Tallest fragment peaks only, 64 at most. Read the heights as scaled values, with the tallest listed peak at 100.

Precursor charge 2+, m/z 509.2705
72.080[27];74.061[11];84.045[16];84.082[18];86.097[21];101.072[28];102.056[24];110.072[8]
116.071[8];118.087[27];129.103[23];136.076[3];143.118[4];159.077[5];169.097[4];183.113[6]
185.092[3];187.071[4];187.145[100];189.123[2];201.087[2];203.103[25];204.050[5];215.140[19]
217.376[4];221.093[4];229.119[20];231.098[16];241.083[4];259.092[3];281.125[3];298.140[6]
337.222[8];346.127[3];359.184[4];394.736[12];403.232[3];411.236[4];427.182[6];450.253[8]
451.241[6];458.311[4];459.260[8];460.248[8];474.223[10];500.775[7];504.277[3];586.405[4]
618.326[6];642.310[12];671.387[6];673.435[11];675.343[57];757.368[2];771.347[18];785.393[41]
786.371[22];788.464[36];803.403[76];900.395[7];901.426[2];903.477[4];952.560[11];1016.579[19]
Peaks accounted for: 72.080 [Imm-V], 74.061 [a1], 84.045 [Imm-E-H2O], 86.097 [Imm-L/I], 101.072 [Imm-Q], 102.056 [Imm-E], 118.087 [y1], 187.145 [a2], 215.140 [b2], 229.119 [y2-H2O], 403.232 [y3], 504.277 [y4], 618.326 [y5], 675.343 [y6], 785.393 [y7-H2O], 786.371 [y7-NH3], 803.403 [y7]
Call: TLQGNTREV (prob. 0.99)
Modifications: none
Chemical formula: C41H72N14O16
Calculated monoisotopic mass: 1016.5251 Da
Precursor error: +1.3 ppm
Intensity explained: 57%
Cleavages seen: 6 of 8
Protein match: Eukaryotic peptide chain release factor subunit 1 (ETF1, P62495)
Observed mass: 1016.526 Da
Order not fixed by the main ion series: T1-L2, R7-E8

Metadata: Sample source (organism): Homo sapiens. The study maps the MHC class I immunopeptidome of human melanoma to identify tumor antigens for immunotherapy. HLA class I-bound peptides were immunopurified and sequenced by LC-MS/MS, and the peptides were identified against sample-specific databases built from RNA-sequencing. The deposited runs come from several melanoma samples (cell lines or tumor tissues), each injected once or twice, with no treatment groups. No enzymatic digestion preceded the measurement of these peptides. The measurements were made on orbitrap.